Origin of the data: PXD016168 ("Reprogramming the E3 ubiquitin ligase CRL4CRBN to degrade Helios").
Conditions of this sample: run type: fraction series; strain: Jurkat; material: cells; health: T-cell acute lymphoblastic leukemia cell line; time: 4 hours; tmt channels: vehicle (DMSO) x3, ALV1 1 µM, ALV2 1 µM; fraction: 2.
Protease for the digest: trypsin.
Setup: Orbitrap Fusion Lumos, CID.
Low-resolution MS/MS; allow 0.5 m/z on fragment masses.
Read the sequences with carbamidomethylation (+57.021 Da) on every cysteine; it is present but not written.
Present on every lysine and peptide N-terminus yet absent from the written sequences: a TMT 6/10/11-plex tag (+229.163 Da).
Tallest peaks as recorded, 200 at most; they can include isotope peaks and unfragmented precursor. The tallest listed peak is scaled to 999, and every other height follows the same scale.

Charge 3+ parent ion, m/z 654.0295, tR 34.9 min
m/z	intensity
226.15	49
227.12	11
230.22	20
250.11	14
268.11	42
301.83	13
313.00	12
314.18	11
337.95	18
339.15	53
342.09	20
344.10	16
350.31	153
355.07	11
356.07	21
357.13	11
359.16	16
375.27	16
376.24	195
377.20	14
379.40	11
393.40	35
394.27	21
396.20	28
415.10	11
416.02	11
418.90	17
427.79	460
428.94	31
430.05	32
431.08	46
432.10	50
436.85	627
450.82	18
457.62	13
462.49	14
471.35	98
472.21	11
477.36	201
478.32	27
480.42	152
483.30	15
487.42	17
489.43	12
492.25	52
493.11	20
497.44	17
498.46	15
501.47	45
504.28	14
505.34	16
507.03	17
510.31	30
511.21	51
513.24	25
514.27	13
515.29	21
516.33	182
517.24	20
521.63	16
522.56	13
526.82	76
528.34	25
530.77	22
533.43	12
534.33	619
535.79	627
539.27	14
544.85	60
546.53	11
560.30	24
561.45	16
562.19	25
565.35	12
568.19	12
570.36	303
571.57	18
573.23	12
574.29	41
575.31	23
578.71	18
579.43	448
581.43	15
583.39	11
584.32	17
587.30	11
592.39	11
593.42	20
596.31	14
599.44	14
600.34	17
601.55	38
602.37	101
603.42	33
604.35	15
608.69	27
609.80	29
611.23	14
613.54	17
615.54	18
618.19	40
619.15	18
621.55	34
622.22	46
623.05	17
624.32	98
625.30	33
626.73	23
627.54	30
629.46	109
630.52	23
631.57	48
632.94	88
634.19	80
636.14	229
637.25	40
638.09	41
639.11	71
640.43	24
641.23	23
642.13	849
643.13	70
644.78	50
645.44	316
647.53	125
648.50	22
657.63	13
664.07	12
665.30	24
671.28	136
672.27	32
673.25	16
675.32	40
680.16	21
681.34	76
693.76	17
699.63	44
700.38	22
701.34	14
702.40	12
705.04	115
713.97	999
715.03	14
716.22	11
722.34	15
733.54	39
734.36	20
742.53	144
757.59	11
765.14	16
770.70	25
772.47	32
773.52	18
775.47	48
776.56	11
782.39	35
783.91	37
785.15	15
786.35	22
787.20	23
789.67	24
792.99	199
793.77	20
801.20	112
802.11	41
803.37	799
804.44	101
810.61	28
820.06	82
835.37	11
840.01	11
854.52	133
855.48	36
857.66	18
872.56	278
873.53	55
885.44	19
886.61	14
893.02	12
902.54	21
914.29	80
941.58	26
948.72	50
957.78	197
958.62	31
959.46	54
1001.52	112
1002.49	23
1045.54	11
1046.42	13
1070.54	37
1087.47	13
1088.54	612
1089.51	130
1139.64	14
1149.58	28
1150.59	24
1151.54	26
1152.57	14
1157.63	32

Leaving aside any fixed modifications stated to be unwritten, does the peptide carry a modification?
No, none.

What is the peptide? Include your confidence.
NTETQPTSPQLGTK
Estimated confidence: 0.99

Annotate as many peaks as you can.
y_1 at 376.24; y_1 M+1 at 377.20; y_6^2 at 436.85; y_7-H2O^2 at 471.35; y_2 at 477.36; y_2 M+1 at 478.32; y_7^2 at 480.42; y_3-H2O at 516.33; y_3-H2O M+1 at 517.24; y_8^2 at 530.77; y_3 at 534.33; b_8-H2O^2 at 535.79; y_9-H2O^2 at 570.36; b_3 at 574.29; y_9^2 at 579.43; y_4-H2O at 629.46; y_4-H2O M+1 at 630.52; y_4 at 647.53; y_4 M+1 at 648.50; b_4 at 675.32; b_11-H2O^2 at 705.04; b_11^2 at 713.97; b_12^2 at 742.53; y_5 at 775.47; y_5 M+1 at 776.56; b_5-NH3 at 786.35; b_13^2 at 792.99; b_5 at 803.37; b_5 M+1 at 804.44; y_6-H2O at 854.52; y_6 at 872.56; y_6 M+1 at 873.53; b_7 at 1001.52; b_7 M+1 at 1002.49; b_8 at 1088.54; b_8 M+1 at 1089.51; y_9 at 1157.63

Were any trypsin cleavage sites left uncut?
The peptide contains none.